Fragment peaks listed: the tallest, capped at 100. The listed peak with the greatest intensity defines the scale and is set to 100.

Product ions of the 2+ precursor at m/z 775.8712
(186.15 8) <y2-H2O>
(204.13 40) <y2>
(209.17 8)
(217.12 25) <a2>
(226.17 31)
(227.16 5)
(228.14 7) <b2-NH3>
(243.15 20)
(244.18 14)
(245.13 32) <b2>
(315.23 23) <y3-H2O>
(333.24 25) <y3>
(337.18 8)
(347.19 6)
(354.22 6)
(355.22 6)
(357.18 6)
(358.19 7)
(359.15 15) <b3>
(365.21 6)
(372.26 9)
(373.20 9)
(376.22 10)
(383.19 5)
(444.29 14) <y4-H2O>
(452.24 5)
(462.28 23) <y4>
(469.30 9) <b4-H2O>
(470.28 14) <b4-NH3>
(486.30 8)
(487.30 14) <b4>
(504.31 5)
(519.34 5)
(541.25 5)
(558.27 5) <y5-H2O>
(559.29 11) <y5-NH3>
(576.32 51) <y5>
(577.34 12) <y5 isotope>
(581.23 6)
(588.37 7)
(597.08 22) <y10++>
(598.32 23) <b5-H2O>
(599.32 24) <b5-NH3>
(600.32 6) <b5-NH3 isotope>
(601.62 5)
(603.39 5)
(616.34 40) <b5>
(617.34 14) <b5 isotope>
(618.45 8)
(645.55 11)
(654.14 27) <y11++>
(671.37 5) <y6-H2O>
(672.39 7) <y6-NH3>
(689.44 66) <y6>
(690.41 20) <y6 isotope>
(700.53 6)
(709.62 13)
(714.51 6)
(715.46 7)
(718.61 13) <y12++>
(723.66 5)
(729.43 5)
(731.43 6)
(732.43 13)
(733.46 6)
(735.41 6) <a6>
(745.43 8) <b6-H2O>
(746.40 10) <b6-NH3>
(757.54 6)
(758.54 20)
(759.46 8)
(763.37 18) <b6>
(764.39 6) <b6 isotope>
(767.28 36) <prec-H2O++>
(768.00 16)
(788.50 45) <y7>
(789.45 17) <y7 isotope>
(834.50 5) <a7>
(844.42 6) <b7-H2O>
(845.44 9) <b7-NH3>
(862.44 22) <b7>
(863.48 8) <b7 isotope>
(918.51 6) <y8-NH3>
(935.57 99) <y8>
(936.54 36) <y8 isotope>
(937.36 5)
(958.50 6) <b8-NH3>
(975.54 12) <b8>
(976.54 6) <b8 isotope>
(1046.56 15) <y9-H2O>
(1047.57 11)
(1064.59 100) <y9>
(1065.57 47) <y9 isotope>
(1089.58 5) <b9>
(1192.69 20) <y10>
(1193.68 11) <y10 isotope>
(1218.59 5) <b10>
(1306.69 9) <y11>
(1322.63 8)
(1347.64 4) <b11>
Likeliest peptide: DENKEFVLNEEGK (confidence 0.99)
Molecular formula: C66H103N17O26 | Precursor mass error: +1.2 ppm | Share of listed intensity explained: 76% | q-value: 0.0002 | Neutral mass: 1549.728 Da

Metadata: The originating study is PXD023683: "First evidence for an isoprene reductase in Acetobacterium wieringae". Sample conditions: organism: enrichment culture (Acetobacterium wieringae and Comamonas sp.); material: cells; medium: H2/bicarbonate minimal medium; treatment: no isoprene; time: 10 days. The peptides come from proteins digested with trypsin. Instrument: Orbitrap Fusion Lumos, HCD. Fragments were measured at unit resolution, so match them within 0.5 m/z.